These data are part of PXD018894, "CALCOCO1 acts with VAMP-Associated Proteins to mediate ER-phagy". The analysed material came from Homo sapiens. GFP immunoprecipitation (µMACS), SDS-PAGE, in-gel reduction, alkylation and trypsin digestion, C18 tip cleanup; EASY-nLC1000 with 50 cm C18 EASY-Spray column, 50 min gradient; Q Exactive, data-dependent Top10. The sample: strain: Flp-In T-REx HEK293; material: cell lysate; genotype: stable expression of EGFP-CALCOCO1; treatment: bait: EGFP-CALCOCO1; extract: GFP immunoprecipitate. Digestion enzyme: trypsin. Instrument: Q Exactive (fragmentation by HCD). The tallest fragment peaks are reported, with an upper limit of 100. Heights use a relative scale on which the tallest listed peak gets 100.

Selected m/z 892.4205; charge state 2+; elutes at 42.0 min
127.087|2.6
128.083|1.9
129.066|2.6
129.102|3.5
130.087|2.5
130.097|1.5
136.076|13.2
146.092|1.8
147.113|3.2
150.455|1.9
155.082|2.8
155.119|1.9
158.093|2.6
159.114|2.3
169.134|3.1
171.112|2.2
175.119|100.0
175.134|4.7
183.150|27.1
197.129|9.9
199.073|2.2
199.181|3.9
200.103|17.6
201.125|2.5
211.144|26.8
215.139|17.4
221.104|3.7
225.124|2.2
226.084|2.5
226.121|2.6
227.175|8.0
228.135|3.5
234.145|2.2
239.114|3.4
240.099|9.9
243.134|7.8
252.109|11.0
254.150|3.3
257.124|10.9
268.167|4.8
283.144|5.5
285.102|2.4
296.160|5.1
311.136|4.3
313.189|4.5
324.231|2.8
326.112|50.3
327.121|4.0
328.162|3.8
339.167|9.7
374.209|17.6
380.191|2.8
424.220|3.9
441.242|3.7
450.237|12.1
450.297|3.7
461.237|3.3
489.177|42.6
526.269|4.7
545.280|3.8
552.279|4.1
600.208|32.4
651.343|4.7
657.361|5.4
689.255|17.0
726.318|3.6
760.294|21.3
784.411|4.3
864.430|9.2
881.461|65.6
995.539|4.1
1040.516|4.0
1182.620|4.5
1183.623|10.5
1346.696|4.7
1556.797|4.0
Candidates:
* ELAQQVQQVAAEYC(+47.98)R	40%
* other	60%
Neutral mass: 1782.826 Da
Labelled peaks:
136.08: imm Y
158.09: y1-NH3
171.11: VA internal
175.12: y1
200.10: AQ internal
215.14: a2
225.12: b2-H2O
228.14: QV internal
243.13: b2
257.12: QQ internal
296.16: b3-H2O
313.19: LAQ internal
326.11: y2
328.16: AQQ internal
424.22: b4-H2O
489.18: y3
552.28: b5-H2O
600.21: y4-H2O
651.34: b6-H2O
689.26: y5
760.29: y6